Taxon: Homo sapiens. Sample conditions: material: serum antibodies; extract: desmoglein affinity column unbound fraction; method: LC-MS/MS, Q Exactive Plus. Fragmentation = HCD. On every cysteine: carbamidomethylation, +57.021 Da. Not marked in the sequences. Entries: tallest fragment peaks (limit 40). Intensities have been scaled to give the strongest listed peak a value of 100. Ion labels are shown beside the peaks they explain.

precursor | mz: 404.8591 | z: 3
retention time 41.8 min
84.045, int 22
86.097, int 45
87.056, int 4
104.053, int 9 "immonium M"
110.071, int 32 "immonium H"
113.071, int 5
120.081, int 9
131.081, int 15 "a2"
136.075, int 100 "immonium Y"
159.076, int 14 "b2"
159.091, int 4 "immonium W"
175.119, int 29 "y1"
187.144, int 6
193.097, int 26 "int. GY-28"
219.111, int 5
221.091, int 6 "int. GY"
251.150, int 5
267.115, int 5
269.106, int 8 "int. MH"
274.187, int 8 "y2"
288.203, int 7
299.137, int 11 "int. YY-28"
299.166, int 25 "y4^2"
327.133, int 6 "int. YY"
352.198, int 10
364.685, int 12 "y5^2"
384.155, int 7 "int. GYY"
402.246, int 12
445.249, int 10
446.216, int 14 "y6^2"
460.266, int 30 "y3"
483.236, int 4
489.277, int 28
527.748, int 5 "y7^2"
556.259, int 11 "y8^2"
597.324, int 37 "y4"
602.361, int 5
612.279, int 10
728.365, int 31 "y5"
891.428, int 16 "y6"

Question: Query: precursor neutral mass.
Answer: 1211.555 Da; that is (m/z − 1.00728) times 3.

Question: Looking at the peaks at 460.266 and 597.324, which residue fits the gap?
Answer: The gap amounts to 137.058; the matching residue is histidine (H) at residue mass 137.059.

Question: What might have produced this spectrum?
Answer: TGYYMHWVR (0.99)

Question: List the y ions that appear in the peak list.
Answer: y1, y2, y3, y4, y5, y6, y7 and y8.